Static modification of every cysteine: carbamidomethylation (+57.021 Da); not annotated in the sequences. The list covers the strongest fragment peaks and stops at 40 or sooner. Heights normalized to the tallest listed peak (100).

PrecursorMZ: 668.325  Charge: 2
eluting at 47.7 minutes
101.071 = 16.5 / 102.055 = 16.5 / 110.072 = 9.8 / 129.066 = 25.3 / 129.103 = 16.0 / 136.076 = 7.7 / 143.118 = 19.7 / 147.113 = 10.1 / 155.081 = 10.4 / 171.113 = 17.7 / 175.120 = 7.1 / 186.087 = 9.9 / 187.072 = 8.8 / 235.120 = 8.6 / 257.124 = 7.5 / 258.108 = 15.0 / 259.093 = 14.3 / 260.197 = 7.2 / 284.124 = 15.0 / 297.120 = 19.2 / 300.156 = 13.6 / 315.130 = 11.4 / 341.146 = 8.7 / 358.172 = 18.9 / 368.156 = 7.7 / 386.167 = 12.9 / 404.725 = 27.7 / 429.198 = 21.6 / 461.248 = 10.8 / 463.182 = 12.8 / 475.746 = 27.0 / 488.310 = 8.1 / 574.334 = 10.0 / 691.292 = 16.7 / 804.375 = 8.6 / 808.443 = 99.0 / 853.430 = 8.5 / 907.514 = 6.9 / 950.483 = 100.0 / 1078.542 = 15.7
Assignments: nothing assigned
Call: no peptide assigned

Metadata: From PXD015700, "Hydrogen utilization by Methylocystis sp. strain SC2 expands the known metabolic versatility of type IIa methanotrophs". The material is from Methylocystis hydrogenophila. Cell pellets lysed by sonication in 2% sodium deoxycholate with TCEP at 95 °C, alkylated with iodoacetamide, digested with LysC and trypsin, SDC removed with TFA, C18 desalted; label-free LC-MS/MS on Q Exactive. Sample conditions: strain: SC2; material: cells. The enzyme used for digestion was trypsin. The peptides were measured on Q Exactive.